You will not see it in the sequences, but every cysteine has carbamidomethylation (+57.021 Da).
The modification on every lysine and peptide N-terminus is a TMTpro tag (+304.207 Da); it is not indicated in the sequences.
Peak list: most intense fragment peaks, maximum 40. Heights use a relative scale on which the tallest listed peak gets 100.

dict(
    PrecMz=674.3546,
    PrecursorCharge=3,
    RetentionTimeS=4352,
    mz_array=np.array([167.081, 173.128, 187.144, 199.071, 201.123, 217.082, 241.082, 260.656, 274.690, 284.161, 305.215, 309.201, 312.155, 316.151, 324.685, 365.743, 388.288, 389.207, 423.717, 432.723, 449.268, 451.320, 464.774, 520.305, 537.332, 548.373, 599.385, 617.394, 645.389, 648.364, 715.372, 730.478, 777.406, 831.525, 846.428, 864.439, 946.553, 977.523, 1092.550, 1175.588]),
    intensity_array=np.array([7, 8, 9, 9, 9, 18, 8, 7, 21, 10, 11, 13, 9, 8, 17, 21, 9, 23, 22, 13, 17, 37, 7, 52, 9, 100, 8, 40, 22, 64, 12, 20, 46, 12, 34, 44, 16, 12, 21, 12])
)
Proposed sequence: GSAQESLDTIS(ph)PK [0.99]
Error: +2.2 ppm | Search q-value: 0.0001 | From protein: Microtubule-associated protein 2 (Map2, P20357) | Protein's organism: Mus musculus | Residues whose order the peaks leave open: G1-S2, T9-I10
Peak assignments:
548.373	y2
648.364	b4
520.305	b3
777.406	b5
864.439	b6
617.394	y3-H3PO4
451.320	y1
846.428	b6-H2O
274.690	y2++
1092.550	b8
365.743	y4-H3PO4++
730.478	y4-H3PO4
217.082	internal-ES
449.268	b2
946.553	y6-H3PO4
309.201	y3-H3PO4++
715.372	y3
977.523	b7
831.525	y5-H3PO4
1175.588	b9-H2O
305.215	whole tag
201.123	internal-SL
199.071	internal-ES-H2O
316.151	internal-SLD
173.128	internal-SL-CO

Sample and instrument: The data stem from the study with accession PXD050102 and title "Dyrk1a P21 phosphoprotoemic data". Sampled organism(s): Mus musculus. The sample: material: whole brain; time: postnatal day 21; extract: phosphopeptide immunoaffinity enrichment. Proteolytic enzyme: trypsin. Instrument: Orbitrap Fusion (fragmentation by HCD).